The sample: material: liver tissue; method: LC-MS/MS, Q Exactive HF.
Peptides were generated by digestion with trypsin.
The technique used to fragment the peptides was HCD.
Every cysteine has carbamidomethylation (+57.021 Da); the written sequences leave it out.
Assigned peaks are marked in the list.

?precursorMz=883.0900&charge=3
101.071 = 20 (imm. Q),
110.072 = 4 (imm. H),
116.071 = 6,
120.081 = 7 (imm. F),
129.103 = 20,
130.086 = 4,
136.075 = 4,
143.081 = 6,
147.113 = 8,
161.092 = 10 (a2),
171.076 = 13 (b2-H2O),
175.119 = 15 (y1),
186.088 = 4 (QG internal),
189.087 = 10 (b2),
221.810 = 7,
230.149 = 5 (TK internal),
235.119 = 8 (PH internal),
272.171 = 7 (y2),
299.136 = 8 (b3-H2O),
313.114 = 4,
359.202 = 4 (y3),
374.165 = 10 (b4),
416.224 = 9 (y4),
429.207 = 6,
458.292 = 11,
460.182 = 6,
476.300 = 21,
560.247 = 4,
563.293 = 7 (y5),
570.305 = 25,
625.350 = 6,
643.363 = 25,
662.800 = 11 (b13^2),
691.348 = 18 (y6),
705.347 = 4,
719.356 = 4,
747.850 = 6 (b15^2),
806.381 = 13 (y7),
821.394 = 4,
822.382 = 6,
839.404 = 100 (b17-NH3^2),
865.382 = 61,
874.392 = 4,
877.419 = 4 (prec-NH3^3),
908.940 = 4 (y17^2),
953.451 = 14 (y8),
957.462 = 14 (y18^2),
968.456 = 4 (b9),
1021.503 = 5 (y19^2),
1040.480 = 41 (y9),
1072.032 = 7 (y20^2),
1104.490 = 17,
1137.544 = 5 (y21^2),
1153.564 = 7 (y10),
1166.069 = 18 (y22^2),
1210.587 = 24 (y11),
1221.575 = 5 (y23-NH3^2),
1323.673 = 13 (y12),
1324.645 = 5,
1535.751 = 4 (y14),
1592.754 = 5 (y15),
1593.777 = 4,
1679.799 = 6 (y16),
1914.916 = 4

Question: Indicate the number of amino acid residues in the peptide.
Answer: 25 residues long.

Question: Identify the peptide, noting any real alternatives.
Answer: STQGMTKPHSGPDLGISFDQFGSPR
Est. probability: 0.99

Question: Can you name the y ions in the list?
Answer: y1, y2, y3, y4, y5, y6, y7, y8, y9, y10, y11, y12, y14, y15, y16, y17, y18, y19, y20, y21 and y22.